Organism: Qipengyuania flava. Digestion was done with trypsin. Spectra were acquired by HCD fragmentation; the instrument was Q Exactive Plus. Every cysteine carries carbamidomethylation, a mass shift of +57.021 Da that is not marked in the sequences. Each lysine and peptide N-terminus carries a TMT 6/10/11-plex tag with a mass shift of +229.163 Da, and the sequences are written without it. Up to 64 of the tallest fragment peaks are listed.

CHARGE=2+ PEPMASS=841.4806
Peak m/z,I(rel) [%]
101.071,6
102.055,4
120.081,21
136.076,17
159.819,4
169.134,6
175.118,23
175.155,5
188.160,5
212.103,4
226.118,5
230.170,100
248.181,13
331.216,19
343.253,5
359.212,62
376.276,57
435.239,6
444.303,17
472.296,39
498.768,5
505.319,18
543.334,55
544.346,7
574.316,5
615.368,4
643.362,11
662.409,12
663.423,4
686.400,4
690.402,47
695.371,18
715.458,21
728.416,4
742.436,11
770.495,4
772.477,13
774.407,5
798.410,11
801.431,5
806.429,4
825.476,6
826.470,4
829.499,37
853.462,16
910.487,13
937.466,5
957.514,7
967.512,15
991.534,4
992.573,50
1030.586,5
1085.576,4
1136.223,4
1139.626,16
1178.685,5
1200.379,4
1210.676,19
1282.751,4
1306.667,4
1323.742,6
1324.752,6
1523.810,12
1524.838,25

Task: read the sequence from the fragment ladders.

The precursor ion at m/z 841.4806 carries charge 2+, so its neutral mass is 1680.947 Da.

y ions: C-terminus first, starting mass water plus a proton (19.018):
y1 376.276: +357.258 = K(+229.16)
y2 505.319: +129.043 = E
y4 715.458: +210.139 = perhaps L/I + P (order unknown)
y5 772.477: +57.019 = G
y6 829.499: +57.022 = G
y7 992.573: +163.074 = Y
y8 1139.626: +147.053 = F
y9 1210.676: +71.050 = A
y10 1323.742: +113.066 = L/I
MH+ minus the last y ion: 358.21 = E with the terminal +229.16

Take a proton (1.007) as the start and read the b series from the N-terminus:
b1 359.212: +358.205 = E with the terminal +229.16
b2 472.296: +113.084 = L/I
b3 543.334: +71.038 = A
b4 690.402: +147.068 = F
b5 853.462: +163.060 = Y
b6 910.487: +57.025 = G
b7 967.512: +57.025 = G

Partial sequence: ELAFYGG[gap 210.139]EK. L stands for leucine or isoleucine, which have the same mass.

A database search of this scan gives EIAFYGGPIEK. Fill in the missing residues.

- PI: calculated 210.137, observed 210.139
The whole peptide comes to 1680.949 Da, against 1680.947 measured.

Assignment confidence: almost certain
Peak identities: 376.276 [y1], 505.319 [y2], 715.458 [y4], 772.477 [y5], 829.499 [y6], 992.573 [y7], 1139.626 [y8], 1210.676 [y9], 1323.742 [y10], 359.212 [b1], 472.296 [b2], 543.334 [b3], 690.402 [b4], 853.462 [b5], 910.487 [b6], 967.512 [b7], 331.216 [a1], 444.303 [a2], 662.409 [a4], 825.476 [a5], 212.103 [int. GGP], 102.055 [Imm-E], 120.081 [Imm-F], 136.076 [Imm-Y], 230.170 [tag ion], 1324.752 [y10 isotope]